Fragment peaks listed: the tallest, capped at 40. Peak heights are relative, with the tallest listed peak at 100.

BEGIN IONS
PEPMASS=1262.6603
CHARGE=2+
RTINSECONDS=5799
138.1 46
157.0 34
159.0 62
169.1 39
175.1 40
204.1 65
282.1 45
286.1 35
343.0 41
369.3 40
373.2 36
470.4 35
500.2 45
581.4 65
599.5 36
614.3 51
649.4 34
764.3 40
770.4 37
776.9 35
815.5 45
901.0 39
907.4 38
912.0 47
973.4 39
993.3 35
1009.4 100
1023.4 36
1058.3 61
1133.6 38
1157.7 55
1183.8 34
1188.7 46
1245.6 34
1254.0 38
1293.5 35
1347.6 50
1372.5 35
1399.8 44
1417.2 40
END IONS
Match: DAVLTVLTAQGVSIFPNVHQDGSR (prob. 0.90)
Formula: C110H178N32O36
Monoisotopic mass: 2523.3082 Da
Error: -0.8 ppm
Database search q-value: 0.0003
Species: Mus musculus
Precursor neutral mass: 2523.306 Da
Fragment matches: 157.0 (y1-H2O) | 159.0 (a2) | 175.1 (y1) | 286.1 (b3) | 500.2 (b5) | 599.5 (b6) | 1009.4 (y9) | 1254.0 (parent-H2O^2)

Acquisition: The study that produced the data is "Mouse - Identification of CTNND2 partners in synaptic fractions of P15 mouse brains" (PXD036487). Sample source (organism): Mus musculus. Sample conditions: strain: Swiss; material: brain synaptic membrane fraction; time: postnatal day 15. For digestion, trypsin was used. Data were collected with HCD fragmentation on Orbitrap Fusion. Expect fragment mass errors of up to 0.5 m/z.